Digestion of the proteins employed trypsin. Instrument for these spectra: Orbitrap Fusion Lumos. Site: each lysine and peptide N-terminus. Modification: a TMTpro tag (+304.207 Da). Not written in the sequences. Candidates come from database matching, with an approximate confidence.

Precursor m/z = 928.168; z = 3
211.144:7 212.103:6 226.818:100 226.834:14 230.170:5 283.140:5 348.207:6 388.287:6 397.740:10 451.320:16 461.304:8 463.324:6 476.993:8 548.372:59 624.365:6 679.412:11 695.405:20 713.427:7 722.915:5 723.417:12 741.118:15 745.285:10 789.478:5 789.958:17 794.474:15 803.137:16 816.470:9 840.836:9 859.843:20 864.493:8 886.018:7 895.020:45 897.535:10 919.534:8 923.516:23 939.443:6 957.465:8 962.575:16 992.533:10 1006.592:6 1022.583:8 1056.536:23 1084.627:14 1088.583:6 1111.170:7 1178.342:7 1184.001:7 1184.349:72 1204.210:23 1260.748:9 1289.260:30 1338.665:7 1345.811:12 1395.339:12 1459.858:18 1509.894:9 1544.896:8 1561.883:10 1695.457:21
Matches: {"QM(ox)EFTVPGGAPITGFLHMPK": 0.90}
Modified residues: oxidation on M2
Elemental formula: C115[13C]14H202N26[15N]4O33S2
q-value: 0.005
Neutral mass: 2781.482 Da
Labelled peaks: y1 451.320; y2 548.372; y3 679.412; y4 816.470; y10²⁺ 722.915; b5 957.465; b6 1056.536; b10 1338.665; b6-CH4SO 992.533